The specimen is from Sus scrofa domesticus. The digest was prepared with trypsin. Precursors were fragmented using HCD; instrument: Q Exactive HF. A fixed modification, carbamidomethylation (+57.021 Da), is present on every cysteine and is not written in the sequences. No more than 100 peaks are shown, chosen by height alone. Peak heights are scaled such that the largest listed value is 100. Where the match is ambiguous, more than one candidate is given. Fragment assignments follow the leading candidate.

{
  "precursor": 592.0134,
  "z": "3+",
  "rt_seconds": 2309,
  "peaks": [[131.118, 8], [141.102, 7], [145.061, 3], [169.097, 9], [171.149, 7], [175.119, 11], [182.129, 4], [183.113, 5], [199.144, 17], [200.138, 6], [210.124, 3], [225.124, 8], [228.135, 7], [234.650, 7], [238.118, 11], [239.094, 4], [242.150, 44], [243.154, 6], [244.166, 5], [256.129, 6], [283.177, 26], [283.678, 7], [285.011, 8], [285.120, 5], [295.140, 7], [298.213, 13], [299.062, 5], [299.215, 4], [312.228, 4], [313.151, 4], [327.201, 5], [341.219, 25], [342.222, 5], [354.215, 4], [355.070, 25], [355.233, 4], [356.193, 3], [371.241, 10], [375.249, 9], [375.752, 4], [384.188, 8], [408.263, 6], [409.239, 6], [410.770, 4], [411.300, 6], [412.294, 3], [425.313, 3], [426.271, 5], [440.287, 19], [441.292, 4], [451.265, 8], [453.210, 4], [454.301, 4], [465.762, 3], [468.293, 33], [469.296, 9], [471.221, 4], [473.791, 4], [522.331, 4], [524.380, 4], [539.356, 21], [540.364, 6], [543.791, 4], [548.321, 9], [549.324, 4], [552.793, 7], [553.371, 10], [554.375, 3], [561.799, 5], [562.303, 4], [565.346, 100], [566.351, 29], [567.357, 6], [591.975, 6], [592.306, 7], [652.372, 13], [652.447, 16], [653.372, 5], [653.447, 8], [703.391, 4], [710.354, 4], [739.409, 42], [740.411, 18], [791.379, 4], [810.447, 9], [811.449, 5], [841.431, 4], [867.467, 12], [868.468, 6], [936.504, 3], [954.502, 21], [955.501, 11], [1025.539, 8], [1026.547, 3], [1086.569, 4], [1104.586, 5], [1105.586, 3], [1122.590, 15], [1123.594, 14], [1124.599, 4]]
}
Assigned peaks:
565.346 y5
242.150 b2
739.409 y7
468.293 y4
566.351 y5 isotope
283.177 y5 2+
341.219 b3
539.356 b5
954.502 y10
440.287 b4
740.411 y7 isotope
199.144 int(VV)
1122.590 y12
1123.594 y12 isotope
652.372 y6
298.213 int(VVV)
867.467 y9
238.118 int(PAS-H2O)
175.119 y1
955.501 y10 isotope
371.241 y3
548.321 y5-NH3
169.097 int(PA)
810.447 y8
469.296 y4 isotope
225.124 b2-NH3
1025.539 y11
451.265 y4-NH3
384.188 int(PASGA)
283.678 y5 2+ isotope
234.650 y4 2+
141.102 int(PA-CO)
171.149 int(VV-CO)
228.135 int(QV)
552.793 y12-H2O 2+
256.129 int(PAS)
200.138 int(QV-CO)
868.468 y9 isotope
243.154 b2 isotope
540.364 b5 isotope
567.357 y5 2nd isotope
561.799 y12 2+
1104.586 y12-H2O
426.271 int(QVVV)
653.372 y6 isotope
327.201 int(QVV)
342.222 b3 isotope
811.449 y8 isotope
312.228 int(VVL)
441.292 b4 isotope
562.303 y12 2+ isotope
354.215 y3-NH3
313.151 int(PASG)
471.221 int(PASGAS)
1124.599 y12 2nd isotope
522.331 b5-NH3
299.215 int(VVV) isotope
549.324 y5-NH3 isotope
1026.547 y11 isotope
412.294 a4
1105.586 y12-H2O isotope
145.061 int(SG)
Interpretation: IQVVVLPASGASSPPPVR
Confidence: 0.99
Chemical formula: C80H136N22O23
Share of listed intensity explained: 77%
Bonds covered: 15 of 17
Measured neutral mass: 1773.018 Da
Residues whose order the peaks leave open: I1-Q2, P16-V17